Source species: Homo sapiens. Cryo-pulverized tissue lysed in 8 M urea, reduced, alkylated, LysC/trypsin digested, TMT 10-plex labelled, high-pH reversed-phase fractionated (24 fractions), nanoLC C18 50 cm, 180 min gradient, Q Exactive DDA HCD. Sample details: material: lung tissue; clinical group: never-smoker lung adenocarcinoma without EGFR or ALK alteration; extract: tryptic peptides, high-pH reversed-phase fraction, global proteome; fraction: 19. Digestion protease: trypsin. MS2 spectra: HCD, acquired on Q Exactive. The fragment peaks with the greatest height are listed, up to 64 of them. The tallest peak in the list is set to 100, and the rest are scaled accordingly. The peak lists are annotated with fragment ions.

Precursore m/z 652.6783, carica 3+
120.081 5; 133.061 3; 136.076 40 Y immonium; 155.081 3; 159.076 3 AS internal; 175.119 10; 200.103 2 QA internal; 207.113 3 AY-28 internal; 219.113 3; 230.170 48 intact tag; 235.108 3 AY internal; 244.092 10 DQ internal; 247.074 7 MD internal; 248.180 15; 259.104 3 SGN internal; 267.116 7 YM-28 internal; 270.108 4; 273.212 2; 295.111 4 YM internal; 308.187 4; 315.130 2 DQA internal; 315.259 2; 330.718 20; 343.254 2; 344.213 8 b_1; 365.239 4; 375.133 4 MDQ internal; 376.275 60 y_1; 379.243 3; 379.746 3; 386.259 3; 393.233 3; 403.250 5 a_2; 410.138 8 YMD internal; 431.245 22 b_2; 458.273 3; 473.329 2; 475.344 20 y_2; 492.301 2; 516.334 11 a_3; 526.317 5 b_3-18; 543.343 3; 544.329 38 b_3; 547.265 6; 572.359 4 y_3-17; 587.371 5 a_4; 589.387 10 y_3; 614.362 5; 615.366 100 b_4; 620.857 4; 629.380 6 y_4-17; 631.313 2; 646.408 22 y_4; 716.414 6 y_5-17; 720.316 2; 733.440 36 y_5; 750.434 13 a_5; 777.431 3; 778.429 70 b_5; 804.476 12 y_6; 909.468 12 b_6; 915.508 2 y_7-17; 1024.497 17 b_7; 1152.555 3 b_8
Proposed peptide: [TMT6plex]-NSIAYMDQASGNVK[TMT6plex]
Conf.: 99%
PTMs: a TMT 6/10/11-plex tag on the N-terminus and a TMT 6/10/11-plex tag on K14; Chemical formula: C78[13C]8H140N20[15N]2O27S; Precursor error: -2.9 ppm; Bond coverage: 13 of 13; Protein's organism: Homo sapiens; Stretches of unproven order: none